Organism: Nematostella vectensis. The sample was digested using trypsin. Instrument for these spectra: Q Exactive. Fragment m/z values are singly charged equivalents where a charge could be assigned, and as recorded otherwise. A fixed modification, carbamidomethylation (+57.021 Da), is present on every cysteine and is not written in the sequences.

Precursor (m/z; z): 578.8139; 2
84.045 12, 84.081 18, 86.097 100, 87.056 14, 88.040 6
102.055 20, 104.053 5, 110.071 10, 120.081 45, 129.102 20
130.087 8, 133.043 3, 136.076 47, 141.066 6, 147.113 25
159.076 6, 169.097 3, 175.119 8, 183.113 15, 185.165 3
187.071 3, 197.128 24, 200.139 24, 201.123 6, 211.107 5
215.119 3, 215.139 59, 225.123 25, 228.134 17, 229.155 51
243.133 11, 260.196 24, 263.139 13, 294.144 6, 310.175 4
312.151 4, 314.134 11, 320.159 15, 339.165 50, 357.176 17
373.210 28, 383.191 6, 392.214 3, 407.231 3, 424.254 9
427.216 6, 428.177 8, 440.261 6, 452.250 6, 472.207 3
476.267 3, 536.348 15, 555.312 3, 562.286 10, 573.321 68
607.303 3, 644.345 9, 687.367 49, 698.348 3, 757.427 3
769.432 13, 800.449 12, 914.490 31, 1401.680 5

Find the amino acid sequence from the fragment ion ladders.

Charge 2+ and m/z 578.8139 put the neutral mass of the precursor at 1155.613 Da.

Stepping through the y ions from the C-terminus, beginning from water plus a proton (19.018):
y1 147.113: +128.095 = K
y2 260.196: +113.083 = L/I
y4 476.267: +216.071 = perhaps D + T, or E + S (order unknown)
y5 573.321: +97.054 = P
y6 687.367: +114.046 = N
y7 800.449: +113.082 = L/I
y8 914.490: +114.041 = N
Beyond the last y ion, up to the whole peptide (MH+): 242.13 = perhaps E + L/I, or K + N (order unknown)

The b ions, taken from the N-terminus, build up from a proton (1.007):
b2 243.133: +242.126 = perhaps E + L/I, or K + N (order unknown)
b3 357.176: +114.043 = N

Result: <gap 242.126>NLNP<gap 216.071>LK, incomplete where a mass is shown. Leu and Ile weigh the same, so both are written L.

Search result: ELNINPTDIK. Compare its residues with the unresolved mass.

242.126 = EL (calculated 242.127)
216.071 = TD (calculated 216.075)
The peptide's calculated mass is 1155.614 Da.

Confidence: high, 99%
Peak labels:
mz,ion
147.113,y1
260.196,y2
476.267,y4
573.321,y5
687.367,y6
800.449,y7
914.490,y8
243.133,b2
357.176,b3
129.102,y1-H2O
130.087,y1-NH3
555.312,y5-H2O
392.214,y7-NH3²⁺
225.123,b2-H2O
339.165,b3-H2O
452.250,b4-H2O
102.055,a1
215.139,a2
200.139,internal LN-CO
228.134,internal LN
314.134,internal PTD
427.216,internal PTDI
428.177,internal NPTD
84.045,imm. E-H2O
84.081,imm. K-NH3
86.097,imm. L/I
87.056,imm. N
88.040,imm. D